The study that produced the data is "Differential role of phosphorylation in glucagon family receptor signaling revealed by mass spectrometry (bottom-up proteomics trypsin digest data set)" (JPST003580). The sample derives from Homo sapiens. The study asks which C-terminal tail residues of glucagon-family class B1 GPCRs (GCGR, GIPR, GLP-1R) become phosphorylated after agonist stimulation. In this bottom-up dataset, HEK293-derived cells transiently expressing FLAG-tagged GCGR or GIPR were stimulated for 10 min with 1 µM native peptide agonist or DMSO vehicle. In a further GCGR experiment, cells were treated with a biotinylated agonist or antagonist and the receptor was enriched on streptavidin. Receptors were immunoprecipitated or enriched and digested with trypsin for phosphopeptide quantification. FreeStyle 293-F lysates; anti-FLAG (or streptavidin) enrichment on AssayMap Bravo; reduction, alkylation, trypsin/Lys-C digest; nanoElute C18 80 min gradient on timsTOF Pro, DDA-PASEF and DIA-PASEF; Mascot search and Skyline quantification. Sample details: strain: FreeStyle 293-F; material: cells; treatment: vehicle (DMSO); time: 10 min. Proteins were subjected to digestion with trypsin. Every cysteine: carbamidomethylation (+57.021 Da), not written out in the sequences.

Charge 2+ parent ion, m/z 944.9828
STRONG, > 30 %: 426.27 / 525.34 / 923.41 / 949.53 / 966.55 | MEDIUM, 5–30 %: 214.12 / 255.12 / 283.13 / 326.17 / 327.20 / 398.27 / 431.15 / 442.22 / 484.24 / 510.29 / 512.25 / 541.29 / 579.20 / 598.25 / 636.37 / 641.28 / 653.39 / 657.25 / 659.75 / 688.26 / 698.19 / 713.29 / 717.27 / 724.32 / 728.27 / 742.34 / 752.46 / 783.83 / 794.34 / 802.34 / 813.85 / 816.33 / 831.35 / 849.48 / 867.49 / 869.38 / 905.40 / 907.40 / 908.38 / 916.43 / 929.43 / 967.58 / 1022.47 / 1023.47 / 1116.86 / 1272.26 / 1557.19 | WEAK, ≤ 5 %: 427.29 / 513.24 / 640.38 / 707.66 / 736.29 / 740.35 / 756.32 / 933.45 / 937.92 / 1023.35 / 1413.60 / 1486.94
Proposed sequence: VNLVVNLDVPLDWETY, 99%
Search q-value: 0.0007
From protein: Probable ATP-dependent RNA helicase DDX20 (DDX20, Q9UHI6)
Protein positions: 378-393
Cleavage: one end was not made by the enzyme
Order taken from the database: V1-N2, N6-L7, P10-D12, W13-E14, T15-Y16
Fragment annotation:
m/z 283.13: y2 +TY
m/z 598.25: y4 +WE
m/z 923.41: y7 +PLD
m/z 1022.47: y8 +V
m/z 214.12: b2 +VN
m/z 327.20: b3 +L
m/z 426.27: b4 +V
m/z 525.34: b5 +V
m/z 752.46: b7 +NL
m/z 867.49: b8 +D
m/z 966.55: b9 +V
m/z 905.40: y7-H2O
m/z 849.48: b8-H2O
m/z 949.53: b9-NH3
m/z 398.27: a4
m/z 326.17: internal PLD
m/z 431.15: internal DWE
m/z 442.22: internal VNLD
m/z 512.25: internal PLDW
m/z 641.28: internal PLDWE
m/z 742.34: internal PLDWET
m/z 1023.47: y8 iso1